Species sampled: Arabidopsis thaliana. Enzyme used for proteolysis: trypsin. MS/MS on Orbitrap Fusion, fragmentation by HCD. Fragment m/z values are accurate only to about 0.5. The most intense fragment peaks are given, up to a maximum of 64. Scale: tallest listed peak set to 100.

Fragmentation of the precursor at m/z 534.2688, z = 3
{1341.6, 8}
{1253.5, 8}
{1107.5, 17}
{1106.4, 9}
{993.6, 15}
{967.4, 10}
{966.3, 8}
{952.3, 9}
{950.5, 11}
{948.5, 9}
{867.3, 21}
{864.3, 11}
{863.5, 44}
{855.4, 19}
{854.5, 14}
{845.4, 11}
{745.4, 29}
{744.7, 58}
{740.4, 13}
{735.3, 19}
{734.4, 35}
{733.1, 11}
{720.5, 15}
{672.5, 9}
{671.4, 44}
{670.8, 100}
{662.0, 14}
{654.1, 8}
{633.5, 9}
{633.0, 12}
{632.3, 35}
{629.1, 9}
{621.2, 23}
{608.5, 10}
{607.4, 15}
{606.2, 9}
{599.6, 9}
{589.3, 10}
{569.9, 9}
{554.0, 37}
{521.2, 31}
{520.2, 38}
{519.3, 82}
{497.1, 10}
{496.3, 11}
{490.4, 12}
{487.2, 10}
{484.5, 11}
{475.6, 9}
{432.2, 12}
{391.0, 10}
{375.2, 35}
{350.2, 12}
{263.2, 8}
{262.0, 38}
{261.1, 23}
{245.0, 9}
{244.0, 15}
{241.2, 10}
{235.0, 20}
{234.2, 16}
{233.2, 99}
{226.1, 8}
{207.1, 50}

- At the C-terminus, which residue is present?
  Lysine, K.

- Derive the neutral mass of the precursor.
  1599.785 Da, i.e. (m/z − 1.00728) × 3.

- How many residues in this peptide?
  Number of residues: 13.

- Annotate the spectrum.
  262.0	y2 +DK
375.2	y3 +L
490.4	y4 +D
621.2	y5 +M
734.4	y6 +L
863.5	y7 +E
432.2	y7(2+)
496.3	y8(2+) +K
1106.4	y9 +D
554.0	y9(2+)
1253.5	y10 +F
744.7	y12(2+) +FS
261.1	b2 +LF
867.3	b7
233.2	a2
735.3	y6 isotope
864.3	y7 isotope

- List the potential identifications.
  LFSFDKELMDLDK, 99%

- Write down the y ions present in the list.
  y2, y3, y4, y5, y6, y7, y8, y9, y10 and y12.

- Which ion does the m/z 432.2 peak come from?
  What appears at m/z 432.2 is y7(2+), namely the last 7 residues (ELMDLDK), charge 2+.

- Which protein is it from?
  1,4-alpha-glucan-branching enzyme 3, chloroplastic/amyloplastic (SBE3, D2WL32), residues 775 to 787 (not unique: other genes encoding it, 3).

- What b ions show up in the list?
  b2 and b7.